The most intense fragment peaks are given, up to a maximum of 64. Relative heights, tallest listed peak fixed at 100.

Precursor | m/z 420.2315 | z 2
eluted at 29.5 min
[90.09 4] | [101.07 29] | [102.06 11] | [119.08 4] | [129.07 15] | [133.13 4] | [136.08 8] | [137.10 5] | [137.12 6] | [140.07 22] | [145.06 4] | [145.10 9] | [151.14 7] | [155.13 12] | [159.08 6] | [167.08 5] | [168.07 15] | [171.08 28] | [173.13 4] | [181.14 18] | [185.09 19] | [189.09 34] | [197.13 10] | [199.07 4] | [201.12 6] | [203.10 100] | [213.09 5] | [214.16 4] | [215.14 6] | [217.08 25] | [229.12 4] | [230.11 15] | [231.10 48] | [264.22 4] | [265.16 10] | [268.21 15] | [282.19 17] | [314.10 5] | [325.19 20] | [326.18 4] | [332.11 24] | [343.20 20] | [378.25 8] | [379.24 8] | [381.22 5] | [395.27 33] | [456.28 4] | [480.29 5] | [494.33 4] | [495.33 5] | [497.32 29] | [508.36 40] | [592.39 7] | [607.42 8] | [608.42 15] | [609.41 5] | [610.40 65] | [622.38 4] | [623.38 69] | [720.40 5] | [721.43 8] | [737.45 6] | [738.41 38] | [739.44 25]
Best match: TDDLITR[Label:13C(6)] [0.99]
Modified residues: a heavy SILAC label on R7 | Calculated mass: 838.4492 Da | Precursor error: -0.9 ppm | Backbone bonds with an ion: 6 of 6 | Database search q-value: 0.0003 | Source protein: CCR4-NOT transcription complex subunit 1 (CNOT1, A5YKK6) | Position in protein: 1891-1897 | Organism: Homo sapiens | Precursor neutral mass: 838.448 Da
Peak identities: 181.14 y1, 282.19 y2, 395.27 y3, 508.36 y4, 623.38 y5, 738.41 y6, 217.08 b2, 332.11 b3, 265.16 y2-NH3, 720.40 y6-H2O, 199.07 b2-H2O, 314.10 b3-H2O, 189.09 a2

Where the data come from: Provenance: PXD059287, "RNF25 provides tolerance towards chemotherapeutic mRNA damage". This one is from Homo sapiens. Sample conditions: strain: HAP1; material: cells; dose: 5 µM; time: 4 hours; extract: diGly (ubiquitin remnant) peptide enrichment. Protease: trypsin. The measurements used Q Exactive Plus as the mass spectrometer and HCD for fragmentation.